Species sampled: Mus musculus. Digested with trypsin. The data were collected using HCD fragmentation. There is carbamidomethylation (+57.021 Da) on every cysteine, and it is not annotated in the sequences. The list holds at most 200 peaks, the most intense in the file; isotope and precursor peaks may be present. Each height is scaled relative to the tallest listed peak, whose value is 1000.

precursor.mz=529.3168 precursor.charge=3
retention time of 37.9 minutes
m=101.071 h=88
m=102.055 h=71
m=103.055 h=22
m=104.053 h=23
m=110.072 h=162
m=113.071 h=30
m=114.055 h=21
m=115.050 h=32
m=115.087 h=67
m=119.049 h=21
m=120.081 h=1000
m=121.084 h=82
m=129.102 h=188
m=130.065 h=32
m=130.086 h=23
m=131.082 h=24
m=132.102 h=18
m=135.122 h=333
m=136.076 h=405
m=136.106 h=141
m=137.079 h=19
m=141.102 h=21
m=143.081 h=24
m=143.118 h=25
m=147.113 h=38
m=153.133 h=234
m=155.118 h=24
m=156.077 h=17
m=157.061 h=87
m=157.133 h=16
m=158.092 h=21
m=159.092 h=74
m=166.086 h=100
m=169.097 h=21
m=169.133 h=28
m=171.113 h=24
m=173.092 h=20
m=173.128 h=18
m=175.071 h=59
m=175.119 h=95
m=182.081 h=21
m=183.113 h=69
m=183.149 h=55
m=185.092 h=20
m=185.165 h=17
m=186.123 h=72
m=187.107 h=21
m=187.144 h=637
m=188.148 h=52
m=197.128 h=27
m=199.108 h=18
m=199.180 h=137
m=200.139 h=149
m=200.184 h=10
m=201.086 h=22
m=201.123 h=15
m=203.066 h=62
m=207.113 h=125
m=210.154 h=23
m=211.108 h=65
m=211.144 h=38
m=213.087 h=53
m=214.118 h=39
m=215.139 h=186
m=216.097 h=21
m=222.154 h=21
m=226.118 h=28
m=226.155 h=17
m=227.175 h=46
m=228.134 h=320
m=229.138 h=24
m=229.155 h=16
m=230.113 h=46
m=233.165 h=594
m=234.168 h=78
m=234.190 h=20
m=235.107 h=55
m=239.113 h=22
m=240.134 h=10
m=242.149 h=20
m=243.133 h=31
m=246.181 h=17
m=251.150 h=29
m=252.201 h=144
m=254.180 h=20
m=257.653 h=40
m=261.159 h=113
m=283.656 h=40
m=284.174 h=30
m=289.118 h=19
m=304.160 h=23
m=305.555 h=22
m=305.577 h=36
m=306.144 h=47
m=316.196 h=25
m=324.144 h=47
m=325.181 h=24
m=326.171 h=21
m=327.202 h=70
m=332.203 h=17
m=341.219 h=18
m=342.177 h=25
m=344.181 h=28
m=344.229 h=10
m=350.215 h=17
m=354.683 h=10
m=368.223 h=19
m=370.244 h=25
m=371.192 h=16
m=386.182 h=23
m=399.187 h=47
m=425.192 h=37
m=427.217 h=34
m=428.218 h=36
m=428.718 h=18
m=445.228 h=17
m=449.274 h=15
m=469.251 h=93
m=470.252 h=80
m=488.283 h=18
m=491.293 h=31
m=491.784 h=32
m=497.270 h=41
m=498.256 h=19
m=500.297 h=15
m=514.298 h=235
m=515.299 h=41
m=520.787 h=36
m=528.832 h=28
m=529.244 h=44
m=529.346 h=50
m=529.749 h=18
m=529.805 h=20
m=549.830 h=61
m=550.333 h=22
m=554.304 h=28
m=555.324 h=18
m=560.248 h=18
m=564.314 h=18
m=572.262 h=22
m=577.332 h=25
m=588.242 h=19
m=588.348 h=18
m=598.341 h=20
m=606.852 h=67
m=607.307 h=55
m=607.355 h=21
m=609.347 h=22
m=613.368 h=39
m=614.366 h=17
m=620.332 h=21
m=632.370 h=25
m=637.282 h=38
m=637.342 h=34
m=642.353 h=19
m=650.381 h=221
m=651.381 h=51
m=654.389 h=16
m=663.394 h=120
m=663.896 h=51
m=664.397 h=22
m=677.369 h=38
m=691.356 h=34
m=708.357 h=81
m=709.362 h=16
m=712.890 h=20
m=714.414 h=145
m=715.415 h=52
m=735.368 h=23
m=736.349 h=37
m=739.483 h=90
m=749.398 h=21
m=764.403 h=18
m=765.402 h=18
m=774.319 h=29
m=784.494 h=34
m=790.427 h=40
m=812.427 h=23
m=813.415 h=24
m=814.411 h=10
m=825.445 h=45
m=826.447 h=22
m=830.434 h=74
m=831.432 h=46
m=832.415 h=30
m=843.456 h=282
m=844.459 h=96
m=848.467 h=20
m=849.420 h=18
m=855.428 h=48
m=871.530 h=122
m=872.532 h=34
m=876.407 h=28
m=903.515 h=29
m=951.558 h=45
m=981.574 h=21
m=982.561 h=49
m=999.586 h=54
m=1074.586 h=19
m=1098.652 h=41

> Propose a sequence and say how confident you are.
FILNVQSK[+6.0201]PTAEVK[+6.0201] 99%

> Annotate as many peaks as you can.
y1 +K[+6.0201] 153.13
y2 +V 252.20
y6 650.38
y7 +K[+6.0201] 784.49
y8 +S 871.53
y9 +Q 999.59
y9^2 500.30
y10 +V 1098.65
y10^2 549.83
y11^2 +N 606.85
y12^2 +L 663.39
b2 +FI 261.16
b4 +LN 488.28
y1-H2O 135.12
y1-NH3 136.11
y2-H2O 234.19
y6-H2O 632.37
y9-H2O 981.57
y9-NH3 982.56
y9-H2O^2 491.29
y9-NH3^2 491.78
y11-NH3^2 598.34
y12-H2O^2 654.39
a2 233.17
int(LNV) 327.20
int(QSK[+6.0201]-H2O) 332.20
int(ILN) 341.22
int(NVQ) 342.18
int(QSK[+6.0201]) 350.22
int(PTAE) 399.19
int(PTAEV) 498.26
immonium Q 101.07
immonium E 102.06
immonium F 120.08
immonium F 13C 121.08
a2 13C 234.17
y10^2 13C 550.33
y11^2 13C 607.36
y6 13C 651.38
y12^2 13C 663.90
y12^2 13C2 664.40
y8 13C 872.53

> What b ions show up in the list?
b2 and b4.